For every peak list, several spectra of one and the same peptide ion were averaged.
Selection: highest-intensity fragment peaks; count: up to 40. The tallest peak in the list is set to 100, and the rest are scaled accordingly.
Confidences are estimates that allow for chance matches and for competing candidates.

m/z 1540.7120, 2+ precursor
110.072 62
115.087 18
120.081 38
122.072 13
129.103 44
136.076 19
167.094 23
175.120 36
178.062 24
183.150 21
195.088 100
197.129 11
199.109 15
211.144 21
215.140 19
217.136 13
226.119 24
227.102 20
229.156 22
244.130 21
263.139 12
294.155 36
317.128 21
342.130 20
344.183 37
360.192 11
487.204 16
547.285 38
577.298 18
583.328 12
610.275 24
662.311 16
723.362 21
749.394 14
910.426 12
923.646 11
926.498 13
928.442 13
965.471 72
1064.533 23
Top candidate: GHVMNALPEDANAW(+15.99)VEEHVGFVDSAVDR (prob. 75%); alternatively GHVMNALPEDANAWVEEH(+15.99)VGFVDSAVDR (prob. 5%)
Labelled peaks, assuming the first: 110.07 -> imm. H, 120.08 -> imm. F, 167.09 -> a2, 175.12 -> y1, 183.15 -> LP-CO internal, 195.09 -> b2, 199.11 -> PE-CO internal, 211.14 -> LP internal, 227.10 -> PE internal, 294.16 -> b3, 317.13 -> MNA internal, 342.13 -> PED internal, 547.29 -> y5, 610.28 -> b6, 662.31 -> y6, 723.36 -> b7, 965.47 -> y9, 1064.53 -> y10

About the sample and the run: The sample analysed here came from Escherichia coli. Tandem mass spectra were obtained by HCD.